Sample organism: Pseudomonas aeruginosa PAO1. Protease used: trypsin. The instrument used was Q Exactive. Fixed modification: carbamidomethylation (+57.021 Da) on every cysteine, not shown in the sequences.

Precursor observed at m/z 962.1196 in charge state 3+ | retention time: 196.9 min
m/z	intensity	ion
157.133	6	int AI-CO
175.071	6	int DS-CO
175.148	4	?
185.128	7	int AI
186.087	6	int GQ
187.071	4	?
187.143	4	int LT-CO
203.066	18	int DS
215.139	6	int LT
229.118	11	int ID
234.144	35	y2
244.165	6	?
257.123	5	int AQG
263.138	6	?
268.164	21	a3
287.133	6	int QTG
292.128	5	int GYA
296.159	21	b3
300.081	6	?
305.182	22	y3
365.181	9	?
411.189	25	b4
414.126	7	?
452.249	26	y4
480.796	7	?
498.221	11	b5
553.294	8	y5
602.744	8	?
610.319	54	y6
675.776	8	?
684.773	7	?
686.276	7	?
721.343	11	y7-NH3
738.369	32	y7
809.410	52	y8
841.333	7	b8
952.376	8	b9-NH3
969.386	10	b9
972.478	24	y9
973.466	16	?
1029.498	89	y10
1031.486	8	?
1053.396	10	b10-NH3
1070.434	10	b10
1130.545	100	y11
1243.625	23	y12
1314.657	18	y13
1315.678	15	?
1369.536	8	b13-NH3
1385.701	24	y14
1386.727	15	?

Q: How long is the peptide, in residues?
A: Number of residues: 28.

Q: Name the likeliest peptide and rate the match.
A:
* [Gln->pyro-Glu]-QAIDSDNNQTGQMLAALTGYAQGTFASK (prob. 99%)

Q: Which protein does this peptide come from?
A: Electron transfer flavoprotein subunit beta (etfB, Q9HZP6), residues 118 to 145.